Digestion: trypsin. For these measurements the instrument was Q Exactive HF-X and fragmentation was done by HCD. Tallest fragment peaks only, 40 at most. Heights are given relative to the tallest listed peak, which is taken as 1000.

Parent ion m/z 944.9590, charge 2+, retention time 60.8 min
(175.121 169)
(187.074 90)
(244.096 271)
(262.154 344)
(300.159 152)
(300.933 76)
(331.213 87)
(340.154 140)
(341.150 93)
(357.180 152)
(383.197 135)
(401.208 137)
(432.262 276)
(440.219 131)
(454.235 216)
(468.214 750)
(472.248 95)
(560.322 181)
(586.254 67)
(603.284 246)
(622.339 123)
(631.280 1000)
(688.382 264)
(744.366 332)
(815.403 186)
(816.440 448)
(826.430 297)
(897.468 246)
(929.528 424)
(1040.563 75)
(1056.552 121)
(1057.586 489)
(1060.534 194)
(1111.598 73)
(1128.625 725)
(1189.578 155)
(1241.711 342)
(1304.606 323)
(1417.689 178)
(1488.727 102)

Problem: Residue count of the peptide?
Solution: The peptide is 17 residues long.

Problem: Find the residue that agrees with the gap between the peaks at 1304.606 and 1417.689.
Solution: The separation is 113.083, consistent with leucine or isoleucine (L/I) at residue mass 113.084.

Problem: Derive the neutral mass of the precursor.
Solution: A neutral mass of 1887.903 Da follows from (m/z − 1.00728) × 2.

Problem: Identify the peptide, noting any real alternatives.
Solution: DALTALDEYAGFYQGVR (0.90)

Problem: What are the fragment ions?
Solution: 1304.606 = y11, 826.430 = y7, 897.468 = y8, 454.235 = b5-H2O, 1060.534 = y9, 1417.689 = y12, 175.121 = y1, 1189.578 = y10, 300.159 = b3, 401.208 = b4, 383.197 = b4-H2O, 622.339 = y5, 1488.727 = y13, 472.248 = b5, 187.074 = b2, 331.213 = y3

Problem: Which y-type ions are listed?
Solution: y1, y3, y5, y7, y8, y9, y10, y11, y12 and y13.

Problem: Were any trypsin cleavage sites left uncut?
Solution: None present.